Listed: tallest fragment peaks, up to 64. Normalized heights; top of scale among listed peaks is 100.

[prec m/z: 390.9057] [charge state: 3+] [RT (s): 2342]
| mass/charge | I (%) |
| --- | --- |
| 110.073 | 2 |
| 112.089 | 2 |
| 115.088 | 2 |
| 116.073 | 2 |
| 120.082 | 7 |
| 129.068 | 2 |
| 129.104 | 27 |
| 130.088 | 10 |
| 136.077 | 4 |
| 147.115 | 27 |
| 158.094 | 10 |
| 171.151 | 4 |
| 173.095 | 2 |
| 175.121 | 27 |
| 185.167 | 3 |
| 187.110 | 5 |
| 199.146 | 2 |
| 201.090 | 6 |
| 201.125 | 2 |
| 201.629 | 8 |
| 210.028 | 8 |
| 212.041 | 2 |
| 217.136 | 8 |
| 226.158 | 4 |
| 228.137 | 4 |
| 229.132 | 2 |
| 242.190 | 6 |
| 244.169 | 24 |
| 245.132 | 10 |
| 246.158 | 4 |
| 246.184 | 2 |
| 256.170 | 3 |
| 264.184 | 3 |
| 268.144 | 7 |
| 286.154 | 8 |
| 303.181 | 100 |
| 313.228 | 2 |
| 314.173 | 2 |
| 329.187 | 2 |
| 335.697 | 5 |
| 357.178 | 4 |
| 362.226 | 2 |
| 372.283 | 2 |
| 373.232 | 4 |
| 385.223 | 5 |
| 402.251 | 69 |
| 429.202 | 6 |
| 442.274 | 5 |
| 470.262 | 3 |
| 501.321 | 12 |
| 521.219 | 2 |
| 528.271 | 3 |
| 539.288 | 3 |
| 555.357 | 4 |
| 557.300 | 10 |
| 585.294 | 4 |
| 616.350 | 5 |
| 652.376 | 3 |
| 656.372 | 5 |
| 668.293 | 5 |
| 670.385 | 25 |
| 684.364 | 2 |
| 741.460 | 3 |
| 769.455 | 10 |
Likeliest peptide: IKAELDVVGAR (confidence 0.98)
Modified residues: none
Calculated monoisotopic mass: 1169.6768 Da
Precursor error: +15.7 ppm
Share of listed intensity explained: 61%
Backbone bonds with an ion: 9 of 10
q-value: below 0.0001
Protein match: Cell division protein FtsA (ftsA, A0A5F0MCU1)
Location: 306-316
Taxon: Carnobacterium divergens
Measured neutral mass: 1169.695 Da
Residues the ladder does not order: I1-K2
Assignments:
m/z 175.121: y1
m/z 246.158: y2
m/z 303.181: y3
m/z 402.251: y4
m/z 201.629: y4^2
m/z 501.321: y5
m/z 616.350: y6
m/z 242.190: b2
m/z 313.228: b3
m/z 442.274: b4
m/z 555.357: b5
m/z 670.385: b6
m/z 335.697: b6^2
m/z 769.455: b7
m/z 158.094: y1-NH3
m/z 229.132: y2-NH3
m/z 286.154: y3-NH3
m/z 652.376: b6-H2O
m/z 741.460: a7
m/z 129.068: internal-GA
m/z 171.151: internal-VV-CO
m/z 173.095: internal-AE-CO
m/z 199.146: internal-VV
m/z 201.090: internal-AE
m/z 228.137: internal-VGA
m/z 256.170: internal-VVG
m/z 314.173: internal-AEL
m/z 329.187: internal-KAE
m/z 429.202: internal-AELD
m/z 112.089: R-NH3 immonium

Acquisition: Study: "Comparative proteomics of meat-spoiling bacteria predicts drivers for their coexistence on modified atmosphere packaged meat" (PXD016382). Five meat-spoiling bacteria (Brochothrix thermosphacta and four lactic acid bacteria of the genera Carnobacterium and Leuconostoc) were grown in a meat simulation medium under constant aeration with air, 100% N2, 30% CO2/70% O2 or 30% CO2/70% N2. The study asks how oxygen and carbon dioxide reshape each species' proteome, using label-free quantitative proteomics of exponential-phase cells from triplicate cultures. Sample details: material: bacterial cells; medium: meat simulation medium; time: exponential growth phase. Digested with trypsin. The measurements used Q Exactive HF-X as the mass spectrometer and HCD for fragmentation.